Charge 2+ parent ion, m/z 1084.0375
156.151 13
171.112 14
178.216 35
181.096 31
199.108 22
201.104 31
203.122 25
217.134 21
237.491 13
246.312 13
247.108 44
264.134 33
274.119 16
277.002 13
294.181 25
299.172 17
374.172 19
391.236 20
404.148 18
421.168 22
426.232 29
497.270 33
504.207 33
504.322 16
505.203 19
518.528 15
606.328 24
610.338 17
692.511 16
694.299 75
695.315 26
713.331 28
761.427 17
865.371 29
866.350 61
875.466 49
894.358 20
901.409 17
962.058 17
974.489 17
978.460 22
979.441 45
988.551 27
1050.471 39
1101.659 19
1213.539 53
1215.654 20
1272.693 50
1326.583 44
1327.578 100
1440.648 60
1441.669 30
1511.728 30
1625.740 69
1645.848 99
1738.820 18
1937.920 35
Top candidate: QYETPFEGNLINQEIMLK
Estimated probability: 99%
Lower-ranked matches: none in contention
Chemical formula: C97H151N23O31S
Cleavages seen: 9 of 17
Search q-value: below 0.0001
Source protein: Tyrosine-protein phosphatase non-receptor type 13 (PTPN13, Q12923)
Position in protein: 464-481
Precursor neutral mass: 2166.060 Da
Order not fixed by the main ion series: Q1-E3, P5-E7, N9-L10, Q13-E14, M16-K18
Fragment matches: 391.236 (y3), 504.322 (y4), 761.427 (y6), 875.466 (y7), 988.551 (y8), 1215.654 (y10), 1272.693 (y11), 1645.848 (y14), 421.168 (b3), 274.119 (b2-18), 404.148 (b3-17), 504.207 (b4-18), 505.203 (b4-17), 264.134 (a2), 374.172 (int PFE)

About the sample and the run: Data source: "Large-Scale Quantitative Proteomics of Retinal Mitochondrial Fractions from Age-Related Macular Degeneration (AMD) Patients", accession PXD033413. Origin (species): Homo sapiens. Sample details: material: retinal pigment epithelium, organelle-enriched fraction; clinical group: no AMD (Minnesota Grading System stage 1). The protein sample was treated with trypsin for digestion. The instrument was Orbitrap Fusion Lumos.